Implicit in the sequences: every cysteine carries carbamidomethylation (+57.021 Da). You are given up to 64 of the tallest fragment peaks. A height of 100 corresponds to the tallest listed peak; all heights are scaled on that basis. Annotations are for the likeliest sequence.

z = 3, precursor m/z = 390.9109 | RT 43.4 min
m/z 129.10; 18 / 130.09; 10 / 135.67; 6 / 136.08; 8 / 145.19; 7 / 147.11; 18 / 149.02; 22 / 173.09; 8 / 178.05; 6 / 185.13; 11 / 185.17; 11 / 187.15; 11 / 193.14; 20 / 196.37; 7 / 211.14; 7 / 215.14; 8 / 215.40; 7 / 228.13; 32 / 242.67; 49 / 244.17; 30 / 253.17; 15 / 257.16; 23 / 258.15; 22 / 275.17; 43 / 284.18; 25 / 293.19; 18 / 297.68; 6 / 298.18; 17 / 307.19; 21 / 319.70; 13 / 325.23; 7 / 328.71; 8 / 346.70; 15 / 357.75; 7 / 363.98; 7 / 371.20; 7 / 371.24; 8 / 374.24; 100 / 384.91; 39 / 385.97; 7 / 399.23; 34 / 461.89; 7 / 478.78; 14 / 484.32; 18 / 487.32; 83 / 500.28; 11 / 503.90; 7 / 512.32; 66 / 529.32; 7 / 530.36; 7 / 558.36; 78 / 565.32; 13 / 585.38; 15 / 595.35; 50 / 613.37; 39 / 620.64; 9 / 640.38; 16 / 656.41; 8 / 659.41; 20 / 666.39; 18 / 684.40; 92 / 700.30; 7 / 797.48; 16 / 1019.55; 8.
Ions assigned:
y_1+ +K: 147.11
y_2+ +Q: 275.17
y_3+ +V: 374.24
y_4+ +L: 487.32
y_4++: 244.17
y_5+ +A: 558.36
y_6+ +T: 659.41
y_9++ +REL: 529.32
b_3+ +IRE: 399.23
b_4+ +L: 512.32
b_5+ +T: 613.37
b_5++: 307.19
b_6+ +A: 684.40
b_7+ +L: 797.48
y_1-H2O+: 129.10
y_1-NH3+: 130.09
y_2-H2O+: 257.16
y_2-NH3+: 258.15
b_2-NH3+: 253.17
b_5-H2O+: 595.35
b_5-H2O++: 298.18
b_6-H2O+: 666.39
a_3+: 371.24
a_4+: 484.32
p-H2O+++: 384.91
internal TA: 173.09
internal AL: 185.13
internal LT-CO: 187.15
internal LT: 215.14
internal VQ: 228.13
internal RELT: 500.28
Shortlist:
* IRELTALVQK (99%)
PTMs: none
Calculated mass: 1169.7132 Da
Matched intensity: 72%
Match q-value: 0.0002
Order not shown by the fragments: R2-E3

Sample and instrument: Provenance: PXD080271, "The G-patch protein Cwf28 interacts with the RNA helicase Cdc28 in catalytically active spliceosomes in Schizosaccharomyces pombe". The sample derives from Schizosaccharomyces pombe. The study asks which proteins associate with the essential fission yeast G-patch protein Cwf28, to place it within the spliceosome. Native Cwf28-containing complexes were isolated by tandem affinity purification from a TAP-tagged strain and identified by LC-MS/MS. Two biological replicates were each measured in technical duplicate, with no control pulldown. Sample conditions: strain: h- cwf28-TAP::KanMX4; genotype: Cwf28 C-terminally TAP-tagged; material: tandem affinity purification eluate from cells; treatment: bait: Cwf28-TAP; medium: YE + 5S, 32 °C; extract: tandem affinity purification, tryptic digest. Cleaved with trypsin. Acquired on LTQ Orbitrap Elite with HCD.